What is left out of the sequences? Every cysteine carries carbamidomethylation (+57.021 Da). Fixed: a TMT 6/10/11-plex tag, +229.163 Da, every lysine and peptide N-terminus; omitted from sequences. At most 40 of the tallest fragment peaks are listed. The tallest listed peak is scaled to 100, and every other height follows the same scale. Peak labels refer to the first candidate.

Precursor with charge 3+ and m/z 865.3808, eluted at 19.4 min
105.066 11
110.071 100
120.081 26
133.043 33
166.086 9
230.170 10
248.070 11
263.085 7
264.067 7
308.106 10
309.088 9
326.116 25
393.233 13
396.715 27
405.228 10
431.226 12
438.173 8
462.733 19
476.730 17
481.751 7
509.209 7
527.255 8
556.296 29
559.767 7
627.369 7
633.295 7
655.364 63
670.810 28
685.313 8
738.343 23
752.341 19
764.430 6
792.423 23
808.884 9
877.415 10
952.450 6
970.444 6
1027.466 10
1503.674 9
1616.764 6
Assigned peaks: 166.086: y1 | 326.116: y2 | 393.233: b1 | 556.296: b2 | 655.364: b3 | 792.423: b4 | 396.715: b4²⁺ | 952.450: b5 | 476.730: b5²⁺ | 527.255: b6²⁺ | 670.810: b9²⁺ | 1503.674: b10 | 752.341: b10²⁺ | 1616.764: b11 | 808.884: b11²⁺ | 877.415: b12²⁺ | 970.444: b14²⁺ | 1027.466: b15²⁺ | 308.106: y2-H2O | 633.295: b8-H2O²⁺ | 627.369: a3 | 764.430: a4 | 248.070: internal SC | 438.173: internal HGEN | 110.071: immonium H | 120.081: immonium F | 133.043: immonium C(cam) | 230.170: intact tag
Proposed sequence: YYVHCTTEGYIHGENAGSCF
Estimated confidence: 99%
Competing matches: nothing close
PTMs: only the fixed ones; Molecular formula: C111[13C]4H161N28[15N]O36S2; Mass error: +0.0 ppm; Explained intensity: 81%; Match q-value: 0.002; Neutral mass: 2593.121 Da; Specificity: one end was not made by the enzyme; Residues the ladder does not order: T7-G9, G13-E14, A16-S18

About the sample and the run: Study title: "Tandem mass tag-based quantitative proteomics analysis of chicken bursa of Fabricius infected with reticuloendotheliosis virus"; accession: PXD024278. Sample source (organism): Gallus gallus. Conditions of this sample: strain: specific-pathogen-free chicken; material: bursa of Fabricius; fraction: 8. For digestion, trypsin was used. Fragmentation: HCD; instrument: Q Exactive Plus.